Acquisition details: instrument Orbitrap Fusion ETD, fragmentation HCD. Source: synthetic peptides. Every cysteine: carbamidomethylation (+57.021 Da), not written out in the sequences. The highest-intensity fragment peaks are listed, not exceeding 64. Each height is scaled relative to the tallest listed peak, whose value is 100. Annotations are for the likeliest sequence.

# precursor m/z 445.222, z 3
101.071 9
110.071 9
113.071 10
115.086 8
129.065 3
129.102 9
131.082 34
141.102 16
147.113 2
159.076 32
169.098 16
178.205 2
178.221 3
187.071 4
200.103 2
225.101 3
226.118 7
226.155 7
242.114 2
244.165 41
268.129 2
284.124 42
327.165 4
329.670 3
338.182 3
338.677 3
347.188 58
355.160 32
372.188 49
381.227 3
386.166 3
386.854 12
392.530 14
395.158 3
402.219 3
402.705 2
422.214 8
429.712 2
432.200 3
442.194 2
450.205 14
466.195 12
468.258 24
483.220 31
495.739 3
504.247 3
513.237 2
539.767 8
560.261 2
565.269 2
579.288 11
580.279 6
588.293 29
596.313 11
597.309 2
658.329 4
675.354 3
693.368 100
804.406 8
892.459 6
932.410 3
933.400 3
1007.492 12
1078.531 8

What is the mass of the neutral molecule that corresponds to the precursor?
In daltons, 1332.644, from (m/z − 1.00728) × 3.

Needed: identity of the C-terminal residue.
Lysine [K].

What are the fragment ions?
147.113  y1
244.165  y2
381.227  y3
468.258  y4
596.313  y5
693.368  y6
347.188  y6(2+)
892.459  y8
1007.492  y9
504.247  y9(2+)
1078.531  y10
539.767  y10(2+)
588.293  y11(2+)
392.530  y11(3+)
159.076  b2
327.165  b4
442.194  b5
513.237  b6
129.102  y1-H2O
226.155  y2-H2O
226.118  y4-NH3(2+)
579.288  y5-NH3
675.354  y6-H2O
338.182  y6-H2O(2+)
338.677  y6-NH3(2+)
804.406  y7-NH3
402.219  y7-H2O(2+)
402.705  y7-NH3(2+)
495.739  y9-NH3(2+)
131.082  a2
141.102  int PA-CO
169.098  int PA
187.071  int AD
200.103  int AQ
225.101  int SH
284.124  int PAD
355.160  int PADA
386.166  int ADAQ
450.205  int PQSH
483.220  int PADAQ
580.279  int PADAQP
101.071  imm(Q)
110.071  imm(H)
597.309  y5+i

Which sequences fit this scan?
ASPADAQPQSHPK (very high)